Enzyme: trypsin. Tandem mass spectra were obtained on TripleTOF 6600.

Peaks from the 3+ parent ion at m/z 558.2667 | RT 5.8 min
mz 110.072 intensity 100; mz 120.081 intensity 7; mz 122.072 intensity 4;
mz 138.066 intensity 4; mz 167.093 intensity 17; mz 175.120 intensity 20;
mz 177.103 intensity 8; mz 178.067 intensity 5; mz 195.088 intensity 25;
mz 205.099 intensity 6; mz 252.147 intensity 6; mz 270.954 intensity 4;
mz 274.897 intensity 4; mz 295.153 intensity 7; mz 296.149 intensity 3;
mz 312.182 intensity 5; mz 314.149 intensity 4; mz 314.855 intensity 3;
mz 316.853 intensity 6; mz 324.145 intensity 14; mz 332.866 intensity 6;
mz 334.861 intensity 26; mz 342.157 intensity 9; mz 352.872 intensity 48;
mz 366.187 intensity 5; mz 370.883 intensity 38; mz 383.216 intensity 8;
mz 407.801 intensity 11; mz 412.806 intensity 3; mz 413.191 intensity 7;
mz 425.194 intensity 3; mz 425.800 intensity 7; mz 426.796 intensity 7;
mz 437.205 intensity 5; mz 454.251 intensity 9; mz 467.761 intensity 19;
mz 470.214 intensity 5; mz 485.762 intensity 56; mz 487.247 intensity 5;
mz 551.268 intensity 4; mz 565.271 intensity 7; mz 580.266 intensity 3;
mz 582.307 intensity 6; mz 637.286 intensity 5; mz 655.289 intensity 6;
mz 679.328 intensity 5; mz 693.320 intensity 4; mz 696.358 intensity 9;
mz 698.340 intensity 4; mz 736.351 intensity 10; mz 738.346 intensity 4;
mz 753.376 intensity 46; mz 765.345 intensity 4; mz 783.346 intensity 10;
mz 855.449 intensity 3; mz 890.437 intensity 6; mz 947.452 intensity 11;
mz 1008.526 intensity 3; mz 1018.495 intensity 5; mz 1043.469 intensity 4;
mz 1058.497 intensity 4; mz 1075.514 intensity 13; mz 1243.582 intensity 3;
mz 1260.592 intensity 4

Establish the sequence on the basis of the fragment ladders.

The precursor is at m/z 558.2667, its charge is 3+, and its neutral mass is 1671.778 Da.

From a start of water plus a proton (19.018), the y ions read from the C-terminal end:
y1 175.120: +156.102 = R
y2 312.182: +137.062 = H
y3 383.216: +71.034 = A
y4 454.251: +71.035 = A
y5 582.307: +128.056 = Q
y6 696.358: +114.051 = N
y7 753.376: +57.018 = G
y8 890.437: +137.061 = H
y9 947.452: +57.015 = G
y10 1018.495: +71.043 = A
y11 1075.514: +57.019 = G
y13 1260.592: +185.078 = a gap (could be A + N, or G + Q, in either order)
From the end of the y ladder to the whole peptide (MH+): 412.19 = a gap that this step does not resolve

b series, N-terminal residue first, counted from a proton (1.007):
b2 195.088: +194.081 = a gap (could be G + H, in either order)
b3 342.157: +147.069 = F
b4 413.191: +71.034 = A
b5 470.214: +57.023 = G
b7 655.289: +185.075 = a gap (could be A + N, or G + Q, in either order)
b(n) 783.346: +128.057 = a gap (could be Q, or A + G, in either order)

From b 470.214, y 1075.514 and the neutral mass: 128.06 = Q

Putting the steps together: <gap 194.081>FAGQGAGHGNQAAHR. This is not a full sequence.

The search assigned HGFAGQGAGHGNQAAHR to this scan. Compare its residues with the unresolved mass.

194.081 Da is HG, whose residues add up to 194.080.
Whole peptide: calculated 1671.773 Da, measured 1671.778.

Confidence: near certain, 99%
Ion assignments:
y(1)	175.120
y(2)	312.182
y(3)	383.216
y(4)	454.251
y(5)	582.307
y(6)	696.358
y(7)	753.376
y(8)	890.437
y(9)	947.452
y(10)	1018.495
y(11)	1075.514
y(13)	1260.592
b(2)	195.088
b(3)	342.157
b(4)	413.191
b(5)	470.214
b(7)	655.289
b(9)	783.346
y(2)-NH3	295.153
y(3)-NH3	366.187
y(6)-NH3	679.328
y(7)-NH3	736.351
y(8)-NH3++	437.205
y(11)-NH3	1058.497
y(13)-NH3	1243.582
b(3)-H2O	324.145
b(6)-H2O	580.266
b(7)-H2O	637.286
b(9)-H2O	765.345
a(2)	167.093
internal GF-CO	177.103
internal GF	205.099
internal NQA	314.149
immonium H	110.072
immonium F	120.081